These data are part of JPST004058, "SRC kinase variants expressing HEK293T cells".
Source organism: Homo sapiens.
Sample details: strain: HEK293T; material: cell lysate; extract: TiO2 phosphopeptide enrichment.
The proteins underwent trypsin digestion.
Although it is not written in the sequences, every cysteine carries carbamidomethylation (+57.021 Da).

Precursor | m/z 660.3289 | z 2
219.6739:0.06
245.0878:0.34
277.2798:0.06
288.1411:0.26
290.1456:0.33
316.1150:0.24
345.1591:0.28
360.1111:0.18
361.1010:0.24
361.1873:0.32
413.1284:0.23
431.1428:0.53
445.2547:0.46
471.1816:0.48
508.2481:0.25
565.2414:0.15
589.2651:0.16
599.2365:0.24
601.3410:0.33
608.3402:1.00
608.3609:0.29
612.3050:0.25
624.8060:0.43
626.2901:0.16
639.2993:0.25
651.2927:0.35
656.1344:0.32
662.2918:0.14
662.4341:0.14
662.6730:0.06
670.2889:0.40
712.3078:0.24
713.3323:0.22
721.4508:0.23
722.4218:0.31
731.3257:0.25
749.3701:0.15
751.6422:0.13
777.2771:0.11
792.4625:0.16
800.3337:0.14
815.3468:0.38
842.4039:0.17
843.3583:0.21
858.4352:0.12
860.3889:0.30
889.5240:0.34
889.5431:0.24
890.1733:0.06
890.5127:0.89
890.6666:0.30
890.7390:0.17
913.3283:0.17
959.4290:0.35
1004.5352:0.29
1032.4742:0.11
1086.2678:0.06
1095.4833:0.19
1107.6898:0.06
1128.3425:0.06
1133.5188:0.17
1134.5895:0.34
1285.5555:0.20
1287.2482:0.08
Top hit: ADEDPALFQSVK
Confidence: near certain, 99%
Competing matches: -
Elemental formula: C58H90N14O21
Calculated monoisotopic mass: 1318.6405 Da
Precursor error: +2.1 ppm
Bond coverage: 6 of 11
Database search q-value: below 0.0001
From protein: Phosphatidylinositol transfer protein beta isoform (PITPNB, P48739)
Location: 156-167
Taxon: Homo sapiens
Residues whose order the peaks leave open: D2-E3, F8-K12
Annotation: 608.3402 (y5), 431.1428 (b4), 445.2547 (y8^2), 624.8060 (y11^2), 889.5240 (y8), 1004.5352 (y9), 712.3078 (b7), 316.1150 (b3), 599.2365 (b6), 413.1284 (b4-H2O), 792.4625 (y7)